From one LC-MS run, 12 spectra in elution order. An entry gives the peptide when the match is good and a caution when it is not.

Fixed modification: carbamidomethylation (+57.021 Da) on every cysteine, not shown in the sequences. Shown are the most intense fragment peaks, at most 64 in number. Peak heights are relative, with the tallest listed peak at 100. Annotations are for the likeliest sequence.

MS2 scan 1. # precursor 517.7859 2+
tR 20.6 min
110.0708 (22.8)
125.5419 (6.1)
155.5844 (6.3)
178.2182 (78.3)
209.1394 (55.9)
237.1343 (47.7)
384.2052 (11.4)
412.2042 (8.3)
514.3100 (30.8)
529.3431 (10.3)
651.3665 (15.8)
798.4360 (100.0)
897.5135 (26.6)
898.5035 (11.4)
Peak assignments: 514.3100 = y3 +PK[+114.0429]R; 651.3665 = y4 +H; 798.4360 = y5 +F; 897.5135 = y6 +V; 237.1343 = b2 +HV; 384.2052 = b3 +F; 209.1394 = a2; 110.0708 = imm. H
Proposed peptide: HVFHPK[+114.0429]R (confidence 0.99)
Elemental formula: C47H71N17O10 | Theoretical neutral mass: 1033.5570 Da | Protein's organism: Homo sapiens | Neutral mass: 1033.557 Da | Order not fixed by the main ion series: P5-R7

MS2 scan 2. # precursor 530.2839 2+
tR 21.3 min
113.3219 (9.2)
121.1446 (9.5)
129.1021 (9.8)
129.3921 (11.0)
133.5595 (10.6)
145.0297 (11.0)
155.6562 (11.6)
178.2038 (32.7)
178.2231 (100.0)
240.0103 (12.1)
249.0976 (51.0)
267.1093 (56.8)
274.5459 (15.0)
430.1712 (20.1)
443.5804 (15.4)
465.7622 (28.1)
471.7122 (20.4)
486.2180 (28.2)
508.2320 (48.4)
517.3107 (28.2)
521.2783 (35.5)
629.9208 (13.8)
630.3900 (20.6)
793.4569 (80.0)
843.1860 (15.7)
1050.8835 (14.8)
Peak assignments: 517.3107 = y3 +K[+114.0429]QK; 630.3900 = y4 +L; 793.4569 = y5 +Y; 465.7622 = y6 2+ +H; 267.1093 = b2 +EH; 430.1712 = b3 +Y; 129.1021 = y1-H2O; 249.0976 = b2-H2O; 521.2783 = precursor-H2O 2+
Proposed peptide: EHYLK[+114.0429]QK (confidence 0.75); alternatively EHYLKQK[+114.0429] (confidence 0.20)
Same sequence; the site is what is uncertain.
Protein's organism: Homo sapiens | Neutral mass: 1058.553 Da

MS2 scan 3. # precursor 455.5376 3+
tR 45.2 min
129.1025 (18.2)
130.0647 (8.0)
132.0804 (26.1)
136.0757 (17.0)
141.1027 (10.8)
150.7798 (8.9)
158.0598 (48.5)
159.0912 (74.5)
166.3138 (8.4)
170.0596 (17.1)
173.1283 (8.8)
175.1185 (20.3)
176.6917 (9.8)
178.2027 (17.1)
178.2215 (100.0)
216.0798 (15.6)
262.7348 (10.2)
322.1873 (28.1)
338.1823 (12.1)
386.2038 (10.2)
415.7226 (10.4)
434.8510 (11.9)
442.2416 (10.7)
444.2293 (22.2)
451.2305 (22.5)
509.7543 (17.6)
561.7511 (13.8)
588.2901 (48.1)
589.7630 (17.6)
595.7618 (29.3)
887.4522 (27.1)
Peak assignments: 175.1185 = y1 +R; 322.1873 = y2 +F; 451.2305 = y3 +E; 588.2901 = y4 +H; 415.7226 = y5 2+ +K[+114.0429]; 887.4522 = y6 +G; 444.2293 = y6 2+; 509.7543 = y7 2+ +M; 589.7630 = y8 2+ +C; 159.0912 = imm. W
Proposed peptide: WCMGK[+114.0429]HEFR (confidence 0.99)
Elemental formula: C59H85N19O15S2 | Theoretical neutral mass: 1363.5914 Da | Protein's organism: Homo sapiens | Neutral mass: 1363.591 Da | Order not fixed by the main ion series: none

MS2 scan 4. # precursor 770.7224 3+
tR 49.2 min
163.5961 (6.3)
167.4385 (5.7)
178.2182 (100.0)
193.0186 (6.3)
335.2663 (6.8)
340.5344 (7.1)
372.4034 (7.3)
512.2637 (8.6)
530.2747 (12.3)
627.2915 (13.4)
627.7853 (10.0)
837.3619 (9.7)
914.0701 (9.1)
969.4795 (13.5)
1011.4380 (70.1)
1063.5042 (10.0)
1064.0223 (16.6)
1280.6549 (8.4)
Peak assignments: 837.3619 = y7; 969.4795 = y16 2+; 1063.5042 = y18 2+ +GM
Proposed peptide: IAGMSQK[+114.0429]TVTITKEDESTEK (confidence 0.30); alternatively IAGMSQKTVTITK[+114.0429]EDESTEK (confidence 0.25)
Same sequence; the site is what is uncertain.
Neutral mass: 2309.145 Da

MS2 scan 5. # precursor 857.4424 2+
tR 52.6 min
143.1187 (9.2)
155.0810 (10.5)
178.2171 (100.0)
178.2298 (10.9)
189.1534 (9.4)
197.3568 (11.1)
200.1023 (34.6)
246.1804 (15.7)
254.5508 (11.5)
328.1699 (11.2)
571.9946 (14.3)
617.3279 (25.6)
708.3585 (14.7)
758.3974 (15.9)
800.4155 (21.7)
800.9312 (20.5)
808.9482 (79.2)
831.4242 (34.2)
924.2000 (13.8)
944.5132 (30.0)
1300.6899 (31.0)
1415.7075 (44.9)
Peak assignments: 246.1804 = y2 +VK; 617.3279 = y6; 831.4242 = y8 +DV; 944.5132 = y9 +L; 1300.6899 = y12 +GGK[+114.0429]; 1415.7075 = y13 +D; 708.3585 = y13 2+; 200.1023 = b3 +GAA
Proposed peptide: GAAVDGGK[+114.0429]LDVGNAEVK (confidence 0.90)
Elemental formula: C71H120N22O27 | Theoretical neutral mass: 1712.8693 Da | Protein's organism: Homo sapiens | Neutral mass: 1712.870 Da | Order not fixed by the main ion series: G1-A3, G6-K8, D10-V11, G12-E15, V16-K17

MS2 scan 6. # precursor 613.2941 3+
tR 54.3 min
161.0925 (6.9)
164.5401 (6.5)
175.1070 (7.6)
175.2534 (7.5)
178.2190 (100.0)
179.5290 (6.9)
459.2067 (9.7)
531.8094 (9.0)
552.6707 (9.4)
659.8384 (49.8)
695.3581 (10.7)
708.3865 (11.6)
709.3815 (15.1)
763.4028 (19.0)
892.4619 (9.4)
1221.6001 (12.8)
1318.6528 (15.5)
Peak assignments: 763.4028 = y7; 892.4619 = y8 +E; 1221.6001 = y10 +SK[+114.0429]; 1318.6528 = y11 +P; 659.8384 = y11 2+; 695.3581 = y12 2+ +A; 175.1070 = a2
Proposed peptide: TTDMAPSK[+114.0429]ETEMALAK (confidence 0.90)
Elemental formula: C75H128N20O29S2 | Theoretical neutral mass: 1836.8597 Da | Protein's organism: Homo sapiens | Neutral mass: 1836.860 Da | Order not fixed by the main ion series: T1-M4, S7-K8, T10-K16

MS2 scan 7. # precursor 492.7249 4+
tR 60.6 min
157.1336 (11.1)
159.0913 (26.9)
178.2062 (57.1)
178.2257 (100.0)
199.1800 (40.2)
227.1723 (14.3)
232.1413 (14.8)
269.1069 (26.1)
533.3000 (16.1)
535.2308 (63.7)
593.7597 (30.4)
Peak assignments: 535.2308 = y4; 269.1069 = b2 +MH
Proposed peptide: MHESMK[+114.0429]LFDSICNNK (confidence 0.60)
Neutral mass: 1966.870 Da

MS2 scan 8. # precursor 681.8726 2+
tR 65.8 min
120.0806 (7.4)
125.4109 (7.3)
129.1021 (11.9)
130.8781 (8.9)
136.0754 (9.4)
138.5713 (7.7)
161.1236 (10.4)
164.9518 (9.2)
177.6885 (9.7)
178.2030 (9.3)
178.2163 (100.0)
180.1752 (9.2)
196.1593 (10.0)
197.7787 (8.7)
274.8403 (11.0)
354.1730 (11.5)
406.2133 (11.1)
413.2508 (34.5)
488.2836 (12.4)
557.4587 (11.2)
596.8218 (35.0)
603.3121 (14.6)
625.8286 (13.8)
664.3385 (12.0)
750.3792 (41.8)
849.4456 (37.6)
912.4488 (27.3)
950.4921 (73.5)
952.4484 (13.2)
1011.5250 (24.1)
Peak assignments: 488.2836 = y4; 603.3121 = y5 +D; 750.3792 = y6 +F; 849.4456 = y7 +V; 950.4921 = y8 +T; 596.8218 = y9 2+ +K[+114.0429]; 413.2508 = b3 +GLK[+114.0429]; 120.0806 = imm. F
Proposed peptide: GLK[+114.0429]TVFDEAIR (confidence 0.99)
Elemental formula: C60H99N17O19 | Theoretical neutral mass: 1361.7303 Da | Neutral mass: 1361.731 Da | Order not fixed by the main ion series: G1-L2, E8-R11

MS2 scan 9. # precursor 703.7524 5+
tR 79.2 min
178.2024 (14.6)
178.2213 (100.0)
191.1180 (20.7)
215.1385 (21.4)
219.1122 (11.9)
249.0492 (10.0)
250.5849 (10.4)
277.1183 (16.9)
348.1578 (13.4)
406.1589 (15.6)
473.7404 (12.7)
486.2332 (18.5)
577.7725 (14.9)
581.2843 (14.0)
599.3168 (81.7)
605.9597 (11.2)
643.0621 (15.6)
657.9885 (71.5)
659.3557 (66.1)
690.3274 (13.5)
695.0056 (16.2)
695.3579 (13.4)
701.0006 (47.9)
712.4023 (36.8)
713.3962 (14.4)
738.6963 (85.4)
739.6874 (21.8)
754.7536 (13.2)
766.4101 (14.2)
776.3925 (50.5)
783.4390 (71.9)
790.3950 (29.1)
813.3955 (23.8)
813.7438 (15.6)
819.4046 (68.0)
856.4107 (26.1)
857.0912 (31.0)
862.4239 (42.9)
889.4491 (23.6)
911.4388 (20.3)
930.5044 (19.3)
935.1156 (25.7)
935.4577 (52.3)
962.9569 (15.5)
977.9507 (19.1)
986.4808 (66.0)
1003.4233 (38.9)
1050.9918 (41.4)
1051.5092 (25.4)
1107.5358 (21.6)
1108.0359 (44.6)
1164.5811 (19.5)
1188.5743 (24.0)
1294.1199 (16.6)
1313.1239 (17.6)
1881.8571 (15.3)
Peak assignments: 473.7404 = y8 2+; 856.4107 = y14 2+; 986.4808 = y16 2+ +PY; 657.9885 = y16 3+; 1050.9918 = y17 2+ +E; 701.0006 = y17 3+; 1107.5358 = y18 2+ +I; 738.6963 = y18 3+; 776.3925 = y19 3+ +I; 819.4046 = y20 3+ +E; 862.4239 = y21 3+ +E; 911.4388 = y22 3+ +F; 935.1156 = y23 3+ +A; 486.2332 = b3 +K[+114.0429]EN; 599.3168 = b4 +I; 712.4023 = b5 +I; 783.4390 = b6 +A; 930.5044 = b7 +F; 1188.5743 = b9 +EE; 857.0912 = b20 3+; 977.9507 = y16-NH3 2+; 766.4101 = b6-NH3; 191.1180 = internal AF-CO; 219.1122 = internal AF; 277.1183 = internal FE; 348.1578 = internal AFE; 406.1589 = internal FEE; 935.4577 = y23 3+ M+1; 1108.0359 = y18 2+ M+1
Proposed peptide: K[+114.0429]ENIIAFEEIIEPYRLHEDDKEQDIADK (confidence 0.90)
Elemental formula: C154H240N40O54 | Theoretical neutral mass: 3513.7264 Da | Protein's organism: Homo sapiens | Neutral mass: 3513.726 Da | Order not fixed by the main ion series: K1-N3, P13-Y14, R15-D20, K21-K28

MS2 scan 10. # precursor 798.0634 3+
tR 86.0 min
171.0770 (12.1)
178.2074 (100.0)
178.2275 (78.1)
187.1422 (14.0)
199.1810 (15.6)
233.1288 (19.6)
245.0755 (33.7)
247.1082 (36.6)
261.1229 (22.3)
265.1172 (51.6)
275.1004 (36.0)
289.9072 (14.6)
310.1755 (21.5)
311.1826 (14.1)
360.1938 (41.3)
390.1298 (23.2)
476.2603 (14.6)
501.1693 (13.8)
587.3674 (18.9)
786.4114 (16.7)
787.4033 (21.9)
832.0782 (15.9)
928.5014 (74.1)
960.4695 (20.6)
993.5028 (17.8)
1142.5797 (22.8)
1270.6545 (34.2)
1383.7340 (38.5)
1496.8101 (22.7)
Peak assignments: 310.1755 = y2 +YK; 786.4114 = y6; 1142.5797 = y8 +NK[+114.0429]; 1270.6545 = y9 +Q; 1383.7340 = y10 +L; 1496.8101 = y11 +L; 928.5014 = y14 2+ +PYV; 275.1004 = b2-H2O; 390.1298 = b3-H2O; 265.1172 = a2; 360.1938 = internal PYV
Proposed peptide: EYDEPYVLLQNK[+114.0429]ESLFYK (confidence 0.90)
Elemental formula: C111H162N24O35 | Theoretical neutral mass: 2391.1634 Da | Protein's organism: Homo sapiens | Neutral mass: 2391.168 Da | Order not fixed by the main ion series: E1-E4, P5-V7, N11-K12, E13-F16, Y17-K18

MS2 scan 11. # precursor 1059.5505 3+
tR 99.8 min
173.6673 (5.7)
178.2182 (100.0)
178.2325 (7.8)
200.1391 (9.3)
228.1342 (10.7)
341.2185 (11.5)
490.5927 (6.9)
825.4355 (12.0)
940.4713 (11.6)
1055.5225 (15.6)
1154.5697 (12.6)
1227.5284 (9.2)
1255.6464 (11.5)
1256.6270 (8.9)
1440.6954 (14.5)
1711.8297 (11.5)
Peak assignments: 825.4355 = y7; 940.4713 = y8 +D; 1055.5225 = y9 +D; 1154.5697 = y10 +V; 1440.6954 = y13 +GQT; 1711.8297 = y16 +GDV; 228.1342 = b2 +NI; 341.2185 = b3 +I; 200.1391 = a2
Proposed peptide: NIILEEGK[+114.0429]EILVGDVGQTVDDPYATFVK (confidence 0.90)
Elemental formula: C142H226N34O48 | Theoretical neutral mass: 3175.6289 Da | Protein's organism: Homo sapiens | Neutral mass: 3175.630 Da | Order not fixed by the main ion series: N1-I2, L4-V12, G13-V15, G16-T18, P22-K28

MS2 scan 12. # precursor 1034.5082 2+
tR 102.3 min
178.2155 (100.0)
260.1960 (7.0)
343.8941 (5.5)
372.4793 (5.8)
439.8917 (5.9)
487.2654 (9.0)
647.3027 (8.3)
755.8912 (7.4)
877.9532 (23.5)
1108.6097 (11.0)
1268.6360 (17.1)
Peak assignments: 260.1960 = y2 +LK; 1108.6097 = y9; 1268.6360 = y10 +C; 755.8912 = y11 2+ +K[+114.0429]; 877.9532 = y13 2+ +PF; 487.2654 = internal PFK[+114.0429]
Proposed peptide: [-17.0265]-QAMPFK[+114.0429]CMQLTDFILK (confidence 0.90)
Elemental formula: C93H146N22O25S3 | Theoretical neutral mass: 2066.9992 Da | Protein's organism: Homo sapiens | Neutral mass: 2067.002 Da | Order not fixed by the main ion series: Q1-M3, P4-F5, M8-I14, L15-K16

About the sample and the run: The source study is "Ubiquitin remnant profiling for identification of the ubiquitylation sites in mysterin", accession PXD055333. Sample organism: Homo sapiens. Sample conditions: strain: HEK293T; material: cells; extract: K-ε-GG ubiquitin remnant peptide enrichment. Digested with trypsin. Spectra from Orbitrap Fusion Lumos, fragmentation method HCD.